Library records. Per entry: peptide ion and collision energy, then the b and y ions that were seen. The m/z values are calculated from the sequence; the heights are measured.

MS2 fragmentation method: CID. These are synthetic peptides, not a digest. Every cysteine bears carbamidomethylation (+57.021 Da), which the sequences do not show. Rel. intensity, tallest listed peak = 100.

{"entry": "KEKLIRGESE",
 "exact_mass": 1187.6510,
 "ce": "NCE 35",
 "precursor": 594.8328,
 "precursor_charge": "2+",
 "mass_to_charge": [235.0925, 258.1448, 306.7076, 386.2398, 402.2165, 421.1565, 466.2640, 477.7902, 499.3239, 521.3062, 530.7853, 577.2576, 612.4079, 690.3417, 768.5090, 803.4258, 931.5208, 954.5731, 1060.5634],
 "intensity": [21, 14, 7, 18, 4, 4, 31, 39, 13, 66, 55, 89, 38, 60, 26, 75, 100, 8, 75],
 "annotation": ["y2", "b2", "b5 2+", "b3", "y7 2+", "y4", "y8 2+", "b8 2+", "b4", "b9 2+", "y9 2+", "y5", "b5", "y6", "b6", "y7", "y8", "b8", "y9"]}

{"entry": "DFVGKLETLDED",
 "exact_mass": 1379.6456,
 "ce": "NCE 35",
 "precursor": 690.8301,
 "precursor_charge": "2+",
 "mass_to_charge": [263.0874, 330.6894, 362.1711, 378.1143, 395.2107, 419.1925, 445.7346, 481.7375, 491.1984, 502.2766, 510.2482, 547.2875, 559.7824, 592.2460, 624.3113, 633.3167, 660.3715, 721.2886, 789.4141, 834.3727, 890.4618, 962.4677, 1003.5459, 1019.4891, 1118.5576, 1247.6154],
 "intensity": [30, 4, 19, 33, 4, 4, 4, 3, 13, 6, 3, 15, 77, 63, 100, 19, 56, 18, 75, 16, 35, 23, 82, 55, 54, 2],
 "annotation": ["y2", "b6 2+", "b3", "y3", "b7 2+", "b4", "b8 2+", "y8 2+", "y4", "b9 2+", "y9 2+", "b5", "y10 2+", "y5", "b11 2+", "y11 2+", "b6", "y6", "b7", "y7", "b8", "y8", "b9", "y9", "y10", "b11"]}

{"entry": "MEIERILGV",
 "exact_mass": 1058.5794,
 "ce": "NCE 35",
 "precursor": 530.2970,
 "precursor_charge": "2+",
 "mass_to_charge": [175.1077, 261.0904, 288.1918, 374.1744, 386.7047, 400.2554, 401.2758, 443.2468, 464.7767, 471.7575, 503.2170, 557.3770, 659.3181, 686.4196, 772.4022, 799.5036, 885.4863, 928.5462, 942.5077],
 "intensity": [26, 51, 14, 13, 12, 9, 5, 37, 8, 31, 7, 14, 9, 37, 44, 100, 99, 13, 10],
 "annotation": ["y2", "b2", "y3", "b3", "b6 2+", "y7 2+", "y4", "b7 2+", "y8 2+", "b8 2+", "b4", "y5", "b5", "y6", "b6", "y7", "b7", "y8", "b8"]}

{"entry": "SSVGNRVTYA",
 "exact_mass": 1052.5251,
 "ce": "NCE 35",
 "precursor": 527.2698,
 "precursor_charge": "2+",
 "mass_to_charge": [175.0713, 253.1183, 274.1397, 331.1612, 354.1660, 390.7036, 401.2143, 440.2378, 445.2041, 453.2344, 482.7460, 483.7538, 601.3052, 609.3355, 700.3737, 723.3784, 780.3999, 801.4213, 879.4683, 964.4847],
 "intensity": [2, 50, 2, 3, 17, 2, 3, 62, 2, 9, 58, 44, 16, 6, 52, 11, 52, 100, 12, 3],
 "annotation": ["b2", "y2", "b3", "b4", "y3", "y7 2+", "b8 2+", "y8 2+", "b5", "y4", "b9 2+", "y9 2+", "b6", "y5", "b7", "y6", "y7", "b8", "y8", "b9"]}

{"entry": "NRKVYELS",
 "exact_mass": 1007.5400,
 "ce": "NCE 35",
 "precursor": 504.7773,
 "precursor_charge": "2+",
 "mass_to_charge": [219.1339, 271.1513, 331.1927, 348.1765, 395.7140, 399.2463, 447.7558, 452.2560, 498.3147, 610.3083, 661.3780, 738.4033, 790.4206, 903.5047],
 "intensity": [5, 4, 3, 10, 9, 4, 3, 100, 9, 2, 14, 2, 20, 1],
 "annotation": ["y2", "b2", "b5 2+", "y3", "b6 2+", "b3", "y7 2+", "b7 2+", "b4", "y5", "b5", "y6", "b6", "b7"]}

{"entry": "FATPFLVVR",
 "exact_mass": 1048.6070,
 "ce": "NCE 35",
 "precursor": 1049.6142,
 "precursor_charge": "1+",
 "mass_to_charge": [320.1605, 373.2558, 417.2133, 486.3398, 564.2817, 633.4083, 677.3657, 730.4610, 776.4341, 831.5087, 875.5026, 902.5458],
 "intensity": [2, 8, 5, 23, 7, 18, 28, 100, 34, 20, 17, 11],
 "annotation": ["b3", "y3", "b4", "y4", "b5", "y5", "b6", "y6", "b7", "y7", "b8", "y8"]}

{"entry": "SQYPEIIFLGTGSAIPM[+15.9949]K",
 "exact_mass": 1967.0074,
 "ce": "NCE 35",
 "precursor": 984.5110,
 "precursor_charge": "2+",
 "mass_to_charge": [379.1612, 391.2010, 439.2260, 504.2850, 575.3221, 605.2566, 662.3542, 682.3864, 718.3406, 719.3756, 746.9077, 795.4340, 820.4233, 831.4247, 876.9657, 877.4448, 940.9949, 990.5289, 1091.5771, 1137.5973, 1148.5986, 1249.6464, 1250.6813, 1306.6677, 1363.7654, 1393.6998, 1464.7369, 1492.8080, 1577.8210, 1589.8607, 1752.9241, 1821.9092],
 "intensity": [6, 93, 2, 14, 4, 2, 6, 2, 14, 18, 1, 24, 16, 22, 24, 78, 7, 3, 32, 52, 9, 10, 35, 5, 8, 4, 12, 3, 100, 27, 1, 2],
 "annotation": ["b3", "y3", "y9 2+", "y4", "y5", "b5", "y6", "y13 2+", "b6", "y7", "y14 2+", "y15 2+", "y8", "b7", "y16 2+", "y9", "y17 2+", "y10", "b9", "y11", "b10", "b11", "y12", "b12", "y13", "b13", "b14", "y14", "b15", "y15", "y16", "b17"]}

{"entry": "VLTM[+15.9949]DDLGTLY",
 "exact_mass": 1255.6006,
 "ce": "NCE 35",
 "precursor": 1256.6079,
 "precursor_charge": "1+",
 "mass_to_charge": [461.2428, 576.2698, 691.2967, 804.3808, 861.4022, 943.4077, 962.4500, 1044.4554, 1075.5339],
 "intensity": [4, 7, 13, 24, 13, 2, 36, 13, 100],
 "annotation": ["b4", "b5", "b6", "b7", "b8", "y8", "b9", "y9", "b10"]}

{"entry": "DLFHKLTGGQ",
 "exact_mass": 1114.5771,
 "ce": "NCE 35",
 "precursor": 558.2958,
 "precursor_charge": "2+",
 "mass_to_charge": [204.0979, 229.1183, 261.1194, 302.1767, 362.1670, 370.7061, 376.1867, 377.7159, 428.2398, 444.2403, 456.7505, 475.2511, 485.2613, 500.7823, 513.2456, 603.3461, 641.3406, 740.4050, 754.4246, 855.4723, 887.4734, 912.4938, 969.5153],
 "intensity": [2, 6, 7, 1, 9, 16, 7, 2, 100, 42, 3, 7, 6, 21, 11, 18, 6, 39, 7, 32, 8, 2, 6],
 "annotation": ["y2", "b2", "y3", "y6 2+", "y4", "y7 2+", "b3", "b6 2+", "b7 2+", "y8 2+", "b8 2+", "y5", "b9 2+", "y9 2+", "b4", "y6", "b5", "y7", "b6", "b7", "y8", "b8", "b9"]}

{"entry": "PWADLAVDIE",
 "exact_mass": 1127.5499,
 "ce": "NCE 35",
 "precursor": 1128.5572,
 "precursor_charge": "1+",
 "mass_to_charge": [355.1765, 470.2034, 583.2875, 654.3246, 659.3610, 753.3930, 774.3880, 868.4199, 981.5040, 1031.5044],
 "intensity": [3, 40, 17, 37, 6, 61, 1, 98, 100, 2],
 "annotation": ["b3", "b4", "b5", "b6", "y6", "b7", "y7", "b8", "b9", "y9"]}

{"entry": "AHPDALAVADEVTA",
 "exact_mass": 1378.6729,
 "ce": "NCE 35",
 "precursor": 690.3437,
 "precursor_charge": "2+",
 "mass_to_charge": [209.1033, 290.1711, 388.2085, 419.2137, 481.2405, 492.2201, 534.2406, 545.7618, 595.2960, 605.3042, 645.8199, 676.3413, 704.3461, 775.3832, 846.4468, 961.4738, 1090.5164, 1171.5841, 1189.5848],
 "intensity": [2, 2, 1, 2, 4, 2, 5, 45, 66, 31, 100, 12, 5, 58, 15, 7, 24, 3, 45],
 "annotation": ["b2", "y3", "b8 2+", "y4", "b10 2+", "b5", "y5", "b11 2+", "b12 2+", "b6", "b13 2+", "b7", "y7", "y8", "b9", "b10", "b11", "y12", "b12"]}

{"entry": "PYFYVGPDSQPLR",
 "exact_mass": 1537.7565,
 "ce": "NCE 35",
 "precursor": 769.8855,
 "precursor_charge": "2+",
 "mass_to_charge": [261.1234, 385.2558, 408.1918, 513.3143, 571.2551, 600.3464, 639.8275, 670.3235, 721.3591, 727.3450, 812.4261, 869.4476, 939.4247, 968.5160, 1026.4567, 1131.5793, 1154.5153, 1278.6477, 1364.6521],
 "intensity": [7, 8, 14, 2, 25, 12, 3, 42, 1, 18, 31, 100, 7, 31, 1, 19, 8, 15, 2],
 "annotation": ["b2", "y3", "b3", "y4", "b4", "y5", "y11 2+", "b5", "y12 2+", "b6", "y7", "y8", "b8", "y9", "b9", "y10", "b10", "y11", "b12"]}

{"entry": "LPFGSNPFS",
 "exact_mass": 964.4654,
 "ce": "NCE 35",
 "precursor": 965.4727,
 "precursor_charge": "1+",
 "mass_to_charge": [350.1711, 358.2125, 415.2340, 464.2140, 502.2660, 551.2460, 608.2675, 616.3090, 713.3617, 755.3359, 852.3887, 860.4301],
 "intensity": [8, 2, 4, 3, 5, 1, 5, 57, 6, 18, 30, 100],
 "annotation": ["y3", "b3", "b4", "y4", "b5", "y5", "y6", "b6", "b7", "y7", "y8", "b8"]}